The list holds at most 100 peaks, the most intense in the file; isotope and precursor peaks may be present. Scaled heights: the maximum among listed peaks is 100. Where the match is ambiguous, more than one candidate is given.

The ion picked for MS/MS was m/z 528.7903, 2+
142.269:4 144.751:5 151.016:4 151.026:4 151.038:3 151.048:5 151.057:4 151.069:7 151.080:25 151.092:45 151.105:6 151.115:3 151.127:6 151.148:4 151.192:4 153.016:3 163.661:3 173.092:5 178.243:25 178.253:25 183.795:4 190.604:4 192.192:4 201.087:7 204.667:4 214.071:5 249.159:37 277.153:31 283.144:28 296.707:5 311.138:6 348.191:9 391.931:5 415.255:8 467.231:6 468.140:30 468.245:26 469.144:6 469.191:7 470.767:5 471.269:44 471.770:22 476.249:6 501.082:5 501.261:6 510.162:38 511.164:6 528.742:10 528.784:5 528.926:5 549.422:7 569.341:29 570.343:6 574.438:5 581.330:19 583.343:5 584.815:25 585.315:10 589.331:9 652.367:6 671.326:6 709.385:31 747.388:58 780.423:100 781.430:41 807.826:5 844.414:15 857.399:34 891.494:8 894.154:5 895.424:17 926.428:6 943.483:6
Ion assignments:
a2 249.159
b2 277.153
b3 348.191
y4 468.245
b5 476.249
y5 581.330
b6 589.331
y6 652.367
y7 709.385
y8 780.423
y8 iso1 781.430
b9 891.494
y9 943.483
Assignment: IYAGAIKSSF
Confidence: confident, 99%
Formula: C50H77N11O14
Precursor error: +0.9 ppm
Explained intensity: 32%
Bonds covered: 7 of 9
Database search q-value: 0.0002
Organism: Homo sapiens
Observed mass: 1055.566 Da
Residues whose order the peaks leave open: K7-S9

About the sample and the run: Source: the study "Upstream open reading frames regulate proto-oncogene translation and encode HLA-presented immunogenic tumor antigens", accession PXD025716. Sample origin: Homo sapiens. Experimental condition: material: CD34-enriched hematopoietic progenitor cells from mobilized blood; clinical group: benign (no hematological malignancy); extract: HLA class I peptides (W6/32 immunoaffinity); method: nano-LC-MS/MS, Orbitrap Fusion Lumos, CID, positive. The analysis was done without digesting the sample with a protease. Spectra were acquired by CID fragmentation.